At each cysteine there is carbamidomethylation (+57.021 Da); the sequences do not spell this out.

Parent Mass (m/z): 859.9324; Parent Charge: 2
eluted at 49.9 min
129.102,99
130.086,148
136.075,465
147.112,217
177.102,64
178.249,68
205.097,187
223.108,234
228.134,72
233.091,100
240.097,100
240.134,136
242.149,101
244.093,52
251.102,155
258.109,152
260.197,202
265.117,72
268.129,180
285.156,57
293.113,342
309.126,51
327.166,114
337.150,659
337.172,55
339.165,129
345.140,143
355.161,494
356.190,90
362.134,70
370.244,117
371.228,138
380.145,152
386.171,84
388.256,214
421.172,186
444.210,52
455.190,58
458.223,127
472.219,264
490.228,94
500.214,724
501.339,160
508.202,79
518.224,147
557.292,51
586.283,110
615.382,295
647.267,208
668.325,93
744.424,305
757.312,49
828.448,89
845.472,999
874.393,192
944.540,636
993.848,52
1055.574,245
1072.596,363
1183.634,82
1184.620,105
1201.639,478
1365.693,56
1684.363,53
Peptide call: [Glu->pyro-Glu]-EGVSYEQVTENLQIK [0.75]
Annotated peaks: y1-H2O (129.102), y1-NH3 (130.086), Imm-Y (136.075), y1 (147.112), SY-CO internal (223.108), QV internal (228.134), SY-H2O internal (233.091), EQ-H2O internal (240.097), a3 (240.134), LQ internal (242.149), EN internal (244.093), SY internal (251.102), EQ internal (258.109), y2 (260.197), YE-CO internal (265.117), b3 (268.129), YE internal (293.113), a4 (327.166), b4-H2O (337.150), TEN internal (345.140), b4 (355.161), NLQ internal (356.190), SYE-H2O internal (362.134), y3-H2O (370.244), y3-NH3 (371.228), SYE internal (380.145), y3 (388.256), YEQ internal (421.172), VTEN internal (444.210), EQVT internal (458.223), a5 (490.228), b5-H2O (500.214), y4 (501.339), SYEQ internal (508.202), b5 (518.224), y5 (615.382), b6 (647.267), y6 (744.424), b7-H2O (757.312), y7-NH3 (828.448), y7 (845.472), b8 (874.393), y8 (944.540), y9-NH3 (1055.574), y9 (1072.596), y10-H2O (1183.634), y10-NH3 (1184.620), y10 (1201.639)

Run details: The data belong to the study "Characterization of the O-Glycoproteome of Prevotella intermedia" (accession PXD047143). The sample analysed here came from Prevotella intermedia ATCC 25611 = DSM 20706. The sample: strain: ATCC 25611. Proteolysis: trypsin. Source instrument: Orbitrap Fusion Lumos.